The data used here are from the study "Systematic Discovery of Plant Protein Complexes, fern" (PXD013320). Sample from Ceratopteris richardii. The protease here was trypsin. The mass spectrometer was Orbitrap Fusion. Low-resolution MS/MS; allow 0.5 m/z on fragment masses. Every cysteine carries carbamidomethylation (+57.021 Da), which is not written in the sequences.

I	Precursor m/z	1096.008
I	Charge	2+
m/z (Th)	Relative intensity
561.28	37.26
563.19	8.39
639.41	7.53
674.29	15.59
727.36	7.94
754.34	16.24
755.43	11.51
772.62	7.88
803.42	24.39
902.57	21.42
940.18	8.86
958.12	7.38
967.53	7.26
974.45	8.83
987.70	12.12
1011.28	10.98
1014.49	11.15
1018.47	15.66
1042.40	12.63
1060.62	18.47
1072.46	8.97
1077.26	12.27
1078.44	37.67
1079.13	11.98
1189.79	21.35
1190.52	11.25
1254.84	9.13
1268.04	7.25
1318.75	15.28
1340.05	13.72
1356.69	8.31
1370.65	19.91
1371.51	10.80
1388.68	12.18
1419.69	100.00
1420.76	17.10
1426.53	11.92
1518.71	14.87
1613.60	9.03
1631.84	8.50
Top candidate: EEWNNVTEESAVEIGDELK, probability 0.99
Chemical formula: C93H143N23O38
Calculated mass: 2189.9964 Da
Intensity explained: 55%
Backbone bonds with an ion: 8 of 18
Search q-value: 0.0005
Order not shown by the fragments: E1-N5, S10-A11, G15-K19
Peak assignments: 1419.69 = y13, 561.28 = y5, 803.42 = y7, 902.57 = y8, 1370.65 = b12-H2O, 1060.62 = y10, 1420.76 = y13 13C, 754.34 = b6-H2O, 674.29 = y6, 1318.75 = y12, 1518.71 = y14, 1388.68 = b12, 1190.52 = a10, 1371.51 = b12-H2O 13C, 974.45 = a8, 958.12 = y17-H2O 2+